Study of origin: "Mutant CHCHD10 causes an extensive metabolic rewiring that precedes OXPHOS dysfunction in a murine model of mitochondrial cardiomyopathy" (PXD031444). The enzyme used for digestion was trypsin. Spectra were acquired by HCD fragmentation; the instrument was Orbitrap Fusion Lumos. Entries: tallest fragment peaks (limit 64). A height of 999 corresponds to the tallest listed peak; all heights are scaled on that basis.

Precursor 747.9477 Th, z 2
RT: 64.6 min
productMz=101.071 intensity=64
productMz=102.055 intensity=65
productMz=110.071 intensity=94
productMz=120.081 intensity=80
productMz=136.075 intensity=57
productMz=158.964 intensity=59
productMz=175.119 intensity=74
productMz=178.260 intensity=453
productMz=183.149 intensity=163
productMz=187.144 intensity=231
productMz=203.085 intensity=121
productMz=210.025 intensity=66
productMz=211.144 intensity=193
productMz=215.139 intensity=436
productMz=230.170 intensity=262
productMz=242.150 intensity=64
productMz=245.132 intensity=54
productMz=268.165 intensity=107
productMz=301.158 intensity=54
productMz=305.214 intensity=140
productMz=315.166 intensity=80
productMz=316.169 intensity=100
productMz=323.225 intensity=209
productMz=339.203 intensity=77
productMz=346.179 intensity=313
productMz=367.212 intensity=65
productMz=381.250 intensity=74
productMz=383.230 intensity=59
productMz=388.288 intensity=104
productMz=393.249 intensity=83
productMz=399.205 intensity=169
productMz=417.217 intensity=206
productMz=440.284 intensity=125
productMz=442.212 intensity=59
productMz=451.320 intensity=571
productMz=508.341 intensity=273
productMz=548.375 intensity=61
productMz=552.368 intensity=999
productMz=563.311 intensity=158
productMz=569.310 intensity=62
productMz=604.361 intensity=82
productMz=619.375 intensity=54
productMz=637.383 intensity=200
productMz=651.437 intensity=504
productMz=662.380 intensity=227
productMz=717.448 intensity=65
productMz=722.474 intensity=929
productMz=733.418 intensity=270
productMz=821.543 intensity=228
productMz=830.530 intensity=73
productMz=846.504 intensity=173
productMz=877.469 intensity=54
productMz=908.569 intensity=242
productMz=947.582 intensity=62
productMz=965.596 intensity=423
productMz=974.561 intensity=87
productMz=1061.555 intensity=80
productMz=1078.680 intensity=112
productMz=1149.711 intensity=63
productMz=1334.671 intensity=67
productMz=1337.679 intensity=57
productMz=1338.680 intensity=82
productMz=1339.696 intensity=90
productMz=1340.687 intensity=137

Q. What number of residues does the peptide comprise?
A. Residues: 12.

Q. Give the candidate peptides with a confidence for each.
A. TLMALGSVAVTK[TMTpro]
Match confidence: near certain

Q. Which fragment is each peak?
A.
y1 +K[TMTpro]	451.320
y2 +T	552.368
y3 +V	651.437
y4 +A	722.474
y5 +V	821.543
y6 +S	908.569
y7 +G	965.596
y8 +L	1078.680
y9 +A	1149.711
b2 +TL	215.139
b3 +M	346.179
b4 +A	417.217
y7-H2O	947.582
b4-H2O	399.205
b6-H2O	569.310
a2	187.144
internal MA	203.085
internal ALG	242.150
internal LM	245.132
internal GSVA	315.166
internal LMA	316.169
whole tag	305.214

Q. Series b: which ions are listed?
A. b2, b3 and b4.

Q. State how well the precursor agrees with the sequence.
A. The error is -0.2 ppm, given a calculated m/z of 747.9479.

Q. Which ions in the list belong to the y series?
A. y1, y2, y3, y4, y5, y6, y7, y8 and y9.